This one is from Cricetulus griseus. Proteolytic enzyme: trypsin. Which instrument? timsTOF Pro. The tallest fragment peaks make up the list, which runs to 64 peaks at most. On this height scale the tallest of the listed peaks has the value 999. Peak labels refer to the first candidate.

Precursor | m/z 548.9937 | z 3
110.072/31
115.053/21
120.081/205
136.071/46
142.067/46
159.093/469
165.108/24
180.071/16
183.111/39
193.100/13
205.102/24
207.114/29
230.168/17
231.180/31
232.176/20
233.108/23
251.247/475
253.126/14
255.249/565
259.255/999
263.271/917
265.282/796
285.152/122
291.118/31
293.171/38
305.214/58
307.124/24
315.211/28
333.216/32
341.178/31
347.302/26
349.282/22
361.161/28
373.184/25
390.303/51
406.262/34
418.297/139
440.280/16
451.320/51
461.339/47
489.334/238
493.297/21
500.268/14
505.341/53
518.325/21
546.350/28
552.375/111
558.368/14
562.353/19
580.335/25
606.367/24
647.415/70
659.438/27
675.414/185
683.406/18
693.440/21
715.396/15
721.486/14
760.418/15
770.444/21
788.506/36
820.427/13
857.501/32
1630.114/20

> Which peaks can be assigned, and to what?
{"159.093": "Imm-W", "489.334": "b(2)", "675.414": "b(3)", "418.297": "b(1)", "552.375": "y(2)", "647.415": "a(3)", "305.214": "intact tag", "390.303": "a(1)", "451.320": "y(1)", "461.339": "a(2)", "788.506": "b(4)", "770.444": "y(4)", "683.406": "y(3)"}

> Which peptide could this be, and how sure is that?
(+304.21)-LAWLSSMTK(+304.21) (confidence 99%)

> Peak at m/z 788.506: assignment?
Ion: b(4). m/z: 788.506. Corresponds to the first 4 residues (LAWL), charge 1+.

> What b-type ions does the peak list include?
b1, b2, b3 and b4.

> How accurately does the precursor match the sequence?
theoretical_mz=548.9928; error=+1.6 ppm.

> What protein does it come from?
Conserved oligomeric Golgi complex subunit 1 (Cog1, A0A8C2MH76), residues 971 to 979.